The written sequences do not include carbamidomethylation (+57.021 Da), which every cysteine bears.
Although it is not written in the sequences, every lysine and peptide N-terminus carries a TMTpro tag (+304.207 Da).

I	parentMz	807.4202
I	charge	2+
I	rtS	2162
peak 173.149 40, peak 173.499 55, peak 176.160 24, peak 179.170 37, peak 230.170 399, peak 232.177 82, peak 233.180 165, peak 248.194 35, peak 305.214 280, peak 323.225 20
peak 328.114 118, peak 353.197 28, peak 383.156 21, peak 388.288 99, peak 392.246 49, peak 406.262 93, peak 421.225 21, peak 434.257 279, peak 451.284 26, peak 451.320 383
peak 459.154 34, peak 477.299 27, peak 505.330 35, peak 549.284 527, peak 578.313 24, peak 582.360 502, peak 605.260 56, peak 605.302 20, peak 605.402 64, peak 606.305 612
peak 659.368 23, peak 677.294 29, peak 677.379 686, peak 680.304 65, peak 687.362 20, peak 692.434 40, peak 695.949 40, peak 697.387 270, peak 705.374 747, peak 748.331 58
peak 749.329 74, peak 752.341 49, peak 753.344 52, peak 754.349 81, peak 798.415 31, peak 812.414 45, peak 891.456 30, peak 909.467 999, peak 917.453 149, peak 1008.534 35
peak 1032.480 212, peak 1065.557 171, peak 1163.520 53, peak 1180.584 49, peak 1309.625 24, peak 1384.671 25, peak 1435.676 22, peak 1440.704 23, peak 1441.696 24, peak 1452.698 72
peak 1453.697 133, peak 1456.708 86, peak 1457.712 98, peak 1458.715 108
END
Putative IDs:
1) EDGVPDDMK - 0.99
Chemical formula: C56[13C]14H114N12[15N]4O24S
Calculated mass: 1612.8264 Da
Matched intensity: 72%
Backbone bonds with an ion: 8 of 8
Taxon: Rattus norvegicus
Measured neutral mass: 1612.826 Da
Stretches of unproven order: none
Fragment assignments:
ion	m/z
y5	909.467
b4	705.374
a4	677.379
b3	606.305
b2	549.284
y2	582.360
y1	451.320
intact tag	305.214
b1	434.257
y3	697.387
b7	1032.480
y7	1065.557
b6	917.453
internal PDD	328.114
a1	406.262
b8	1163.520
y8	1180.584
y4	812.414
y6	1008.534
internal PDDM	459.154
parent-H2O^2	798.415
y5-H2O	891.456
a3	578.313
b4-H2O	687.362

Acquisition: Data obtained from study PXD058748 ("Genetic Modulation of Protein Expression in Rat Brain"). The sample is from Rattus norvegicus. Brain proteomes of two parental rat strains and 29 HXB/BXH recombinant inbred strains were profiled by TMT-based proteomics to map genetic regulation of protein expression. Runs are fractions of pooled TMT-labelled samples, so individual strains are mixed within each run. The sample: material: whole brain. The protease used was trypsin. Spectra from Orbitrap Fusion, fragmentation method HCD.